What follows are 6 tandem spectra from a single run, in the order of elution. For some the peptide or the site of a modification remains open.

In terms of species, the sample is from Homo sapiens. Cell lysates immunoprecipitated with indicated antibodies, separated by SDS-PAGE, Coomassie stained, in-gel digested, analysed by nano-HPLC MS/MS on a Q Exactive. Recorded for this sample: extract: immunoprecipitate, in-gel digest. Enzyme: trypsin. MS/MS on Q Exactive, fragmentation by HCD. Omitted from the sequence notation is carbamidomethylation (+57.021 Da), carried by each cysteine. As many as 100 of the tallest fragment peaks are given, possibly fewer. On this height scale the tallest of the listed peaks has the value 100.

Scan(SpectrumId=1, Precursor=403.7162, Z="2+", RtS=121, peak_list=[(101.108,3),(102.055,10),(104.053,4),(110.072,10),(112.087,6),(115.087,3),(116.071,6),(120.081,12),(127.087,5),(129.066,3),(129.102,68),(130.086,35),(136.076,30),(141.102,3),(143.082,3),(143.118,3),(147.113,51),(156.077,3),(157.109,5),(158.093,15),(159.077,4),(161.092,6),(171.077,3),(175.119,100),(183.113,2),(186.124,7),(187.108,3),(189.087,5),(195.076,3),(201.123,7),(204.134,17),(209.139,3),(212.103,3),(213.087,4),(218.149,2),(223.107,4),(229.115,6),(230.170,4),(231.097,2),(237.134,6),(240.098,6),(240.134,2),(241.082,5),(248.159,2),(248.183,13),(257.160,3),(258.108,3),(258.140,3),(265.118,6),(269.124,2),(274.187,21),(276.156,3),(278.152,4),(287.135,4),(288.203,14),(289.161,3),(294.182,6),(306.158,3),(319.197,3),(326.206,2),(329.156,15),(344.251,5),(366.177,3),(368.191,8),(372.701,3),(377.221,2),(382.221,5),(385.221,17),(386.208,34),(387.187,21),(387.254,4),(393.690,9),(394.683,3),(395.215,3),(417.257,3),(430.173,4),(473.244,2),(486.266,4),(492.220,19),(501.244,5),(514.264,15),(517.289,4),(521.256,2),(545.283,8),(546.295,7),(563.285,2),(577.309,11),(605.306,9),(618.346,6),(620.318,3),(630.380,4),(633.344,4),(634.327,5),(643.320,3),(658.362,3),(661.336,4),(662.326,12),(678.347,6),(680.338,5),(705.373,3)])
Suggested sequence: TSLETQK
Confidence: tentative
Next best: TSGLETAK - doubtful
Annotation (first sequence): 101.108 [imm. K], 102.055 [imm. E], 129.102 [y1-18], 130.086 [y1-17], 147.113 [y1], 161.092 [a2], 171.077 [b2-18], 189.087 [b2], 257.160 [y2-18], 258.140 [y2-17], 618.346 [y5], 705.373 [y6]

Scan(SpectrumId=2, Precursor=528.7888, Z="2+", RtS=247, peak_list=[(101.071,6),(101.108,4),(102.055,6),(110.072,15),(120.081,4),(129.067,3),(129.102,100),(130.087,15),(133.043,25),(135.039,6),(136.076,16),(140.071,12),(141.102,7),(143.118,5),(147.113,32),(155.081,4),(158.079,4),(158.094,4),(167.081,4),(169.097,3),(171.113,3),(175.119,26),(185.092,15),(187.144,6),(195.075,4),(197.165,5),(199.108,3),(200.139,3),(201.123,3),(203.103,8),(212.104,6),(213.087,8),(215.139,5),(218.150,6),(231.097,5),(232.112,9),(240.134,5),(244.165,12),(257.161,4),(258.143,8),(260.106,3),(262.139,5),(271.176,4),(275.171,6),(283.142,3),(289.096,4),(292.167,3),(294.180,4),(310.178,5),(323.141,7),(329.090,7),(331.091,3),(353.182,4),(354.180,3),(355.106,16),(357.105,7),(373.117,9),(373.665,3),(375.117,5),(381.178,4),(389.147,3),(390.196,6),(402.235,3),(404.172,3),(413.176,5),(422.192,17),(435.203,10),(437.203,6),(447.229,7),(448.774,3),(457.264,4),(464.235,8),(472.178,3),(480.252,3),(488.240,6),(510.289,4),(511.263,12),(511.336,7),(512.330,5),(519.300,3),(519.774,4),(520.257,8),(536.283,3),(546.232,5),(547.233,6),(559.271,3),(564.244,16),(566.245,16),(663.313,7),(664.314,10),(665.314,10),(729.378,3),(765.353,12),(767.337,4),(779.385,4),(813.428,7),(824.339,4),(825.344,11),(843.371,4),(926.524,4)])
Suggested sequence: KAQGIAPEDK
Confidence: fairly confident
Next best: none in contention
PTMs: none; Formula: C45H77N13O16; Theoretical neutral mass: 1055.5611 Da; Cleavages seen: 5 of 9
Annotation: 101.071 [imm. Q], 101.108 [a1], 102.055 [imm. E], 129.102 [y1-18], 130.087 [y1-17], 147.113 [y1], 200.139 [b2], 262.139 [y2], 559.271 [y5], 729.378 [y7]

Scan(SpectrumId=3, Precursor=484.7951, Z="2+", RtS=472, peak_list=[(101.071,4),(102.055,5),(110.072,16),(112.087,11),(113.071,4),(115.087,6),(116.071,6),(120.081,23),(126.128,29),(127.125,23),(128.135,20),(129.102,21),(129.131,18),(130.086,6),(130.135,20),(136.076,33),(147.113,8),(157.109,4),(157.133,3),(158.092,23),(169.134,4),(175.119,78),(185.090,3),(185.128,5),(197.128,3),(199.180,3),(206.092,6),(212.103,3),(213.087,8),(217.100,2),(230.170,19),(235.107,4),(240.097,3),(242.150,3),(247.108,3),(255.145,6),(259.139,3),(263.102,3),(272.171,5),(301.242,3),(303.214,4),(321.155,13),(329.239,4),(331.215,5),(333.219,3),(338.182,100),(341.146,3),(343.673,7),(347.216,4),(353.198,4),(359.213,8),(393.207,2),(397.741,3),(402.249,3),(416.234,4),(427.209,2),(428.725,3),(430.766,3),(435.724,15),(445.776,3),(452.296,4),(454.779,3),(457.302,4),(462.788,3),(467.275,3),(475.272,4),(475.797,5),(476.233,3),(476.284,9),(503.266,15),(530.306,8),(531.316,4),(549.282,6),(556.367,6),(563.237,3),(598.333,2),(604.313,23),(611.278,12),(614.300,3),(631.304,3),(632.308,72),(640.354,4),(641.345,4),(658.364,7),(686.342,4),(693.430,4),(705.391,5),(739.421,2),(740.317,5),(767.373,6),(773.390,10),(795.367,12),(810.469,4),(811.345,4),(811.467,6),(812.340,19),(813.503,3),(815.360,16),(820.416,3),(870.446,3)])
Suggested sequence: unknown

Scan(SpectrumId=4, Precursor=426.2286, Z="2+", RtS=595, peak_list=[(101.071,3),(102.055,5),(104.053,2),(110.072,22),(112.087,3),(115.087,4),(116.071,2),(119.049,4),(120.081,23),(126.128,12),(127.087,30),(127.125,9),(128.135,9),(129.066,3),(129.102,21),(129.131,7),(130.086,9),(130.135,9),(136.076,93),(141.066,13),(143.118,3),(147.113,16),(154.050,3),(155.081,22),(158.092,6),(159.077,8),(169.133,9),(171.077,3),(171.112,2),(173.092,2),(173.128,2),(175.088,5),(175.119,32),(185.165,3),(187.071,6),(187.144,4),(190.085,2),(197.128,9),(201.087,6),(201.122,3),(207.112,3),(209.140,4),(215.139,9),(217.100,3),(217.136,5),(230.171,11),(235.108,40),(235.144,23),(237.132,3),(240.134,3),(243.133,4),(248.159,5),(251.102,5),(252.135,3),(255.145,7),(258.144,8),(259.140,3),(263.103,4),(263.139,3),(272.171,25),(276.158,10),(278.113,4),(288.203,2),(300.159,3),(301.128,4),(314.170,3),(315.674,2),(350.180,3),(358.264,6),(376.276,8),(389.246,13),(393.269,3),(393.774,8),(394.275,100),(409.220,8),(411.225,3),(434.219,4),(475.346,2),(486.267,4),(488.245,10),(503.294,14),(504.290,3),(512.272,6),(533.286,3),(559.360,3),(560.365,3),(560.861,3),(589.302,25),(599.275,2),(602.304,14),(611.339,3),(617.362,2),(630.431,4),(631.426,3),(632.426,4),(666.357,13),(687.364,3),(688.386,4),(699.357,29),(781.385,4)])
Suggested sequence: YVAEIEK
Confidence: tentative
Next best: YAEVIEK - doubtful
Annotation (first sequence): 102.055 [imm. E], 129.102 [y1-18], 130.086 [y1-17], 136.076 [imm. Y], 147.113 [y1], 235.144 [a2], 258.144 [y2-18], 263.139 [b2], 276.158 [y2], 389.246 [y3], 688.386 [y6]

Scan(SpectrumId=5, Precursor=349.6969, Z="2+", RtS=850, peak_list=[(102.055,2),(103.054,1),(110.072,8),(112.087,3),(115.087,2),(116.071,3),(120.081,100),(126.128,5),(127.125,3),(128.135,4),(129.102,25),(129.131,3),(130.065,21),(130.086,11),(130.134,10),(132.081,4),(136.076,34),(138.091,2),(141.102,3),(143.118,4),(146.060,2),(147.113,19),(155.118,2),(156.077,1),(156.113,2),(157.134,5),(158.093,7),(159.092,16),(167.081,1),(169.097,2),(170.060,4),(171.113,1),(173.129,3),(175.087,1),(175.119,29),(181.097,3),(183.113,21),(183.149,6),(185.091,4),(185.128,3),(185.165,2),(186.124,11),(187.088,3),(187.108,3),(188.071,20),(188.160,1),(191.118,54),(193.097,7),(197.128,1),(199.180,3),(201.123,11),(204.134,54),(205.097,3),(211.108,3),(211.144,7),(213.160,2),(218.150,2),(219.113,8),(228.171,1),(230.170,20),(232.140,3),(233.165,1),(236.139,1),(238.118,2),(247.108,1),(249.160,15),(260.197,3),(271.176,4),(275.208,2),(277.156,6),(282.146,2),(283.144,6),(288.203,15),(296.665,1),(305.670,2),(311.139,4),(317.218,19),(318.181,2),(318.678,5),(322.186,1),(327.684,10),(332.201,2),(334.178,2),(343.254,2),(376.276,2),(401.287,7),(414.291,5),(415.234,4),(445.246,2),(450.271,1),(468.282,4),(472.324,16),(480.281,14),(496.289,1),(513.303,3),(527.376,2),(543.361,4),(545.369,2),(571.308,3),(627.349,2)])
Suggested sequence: unassigned

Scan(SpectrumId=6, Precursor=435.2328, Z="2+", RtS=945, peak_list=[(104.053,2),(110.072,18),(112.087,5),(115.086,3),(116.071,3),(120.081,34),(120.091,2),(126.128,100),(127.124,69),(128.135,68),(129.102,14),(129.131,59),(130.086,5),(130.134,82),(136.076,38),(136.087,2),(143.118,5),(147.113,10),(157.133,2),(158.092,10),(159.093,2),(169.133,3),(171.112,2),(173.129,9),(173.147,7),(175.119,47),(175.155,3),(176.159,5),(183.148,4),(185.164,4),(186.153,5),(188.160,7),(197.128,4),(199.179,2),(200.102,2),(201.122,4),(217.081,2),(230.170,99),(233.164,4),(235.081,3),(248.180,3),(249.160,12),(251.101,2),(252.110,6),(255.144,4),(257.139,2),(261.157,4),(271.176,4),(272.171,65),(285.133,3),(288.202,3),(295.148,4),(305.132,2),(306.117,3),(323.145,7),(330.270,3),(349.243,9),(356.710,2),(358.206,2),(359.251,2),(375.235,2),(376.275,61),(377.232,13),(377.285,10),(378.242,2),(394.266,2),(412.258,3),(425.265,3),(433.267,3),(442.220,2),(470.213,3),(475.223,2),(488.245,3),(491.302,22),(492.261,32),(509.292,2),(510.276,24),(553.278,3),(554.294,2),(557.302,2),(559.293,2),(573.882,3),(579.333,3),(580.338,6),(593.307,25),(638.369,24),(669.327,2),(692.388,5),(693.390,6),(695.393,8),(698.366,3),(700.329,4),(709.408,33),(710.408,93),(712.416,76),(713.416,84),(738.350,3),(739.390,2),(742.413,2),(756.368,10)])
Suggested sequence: IYSMSLR
Confidence: fairly confident
Next best: none in contention
PTMs: none; Formula: C38H64N10O11S; Theoretical neutral mass: 868.4477 Da; Cleavages seen: 5 of 6
Annotation: 104.053 [imm. M], 112.087 [imm. R-17], 136.076 [imm. Y], 158.092 [y1-17], 175.119 [y1], 249.160 [a2], 271.176 [y2-17], 288.202 [y2], 358.206 [y3-17], 375.235 [y3], 593.307 [y5], 756.368 [y6]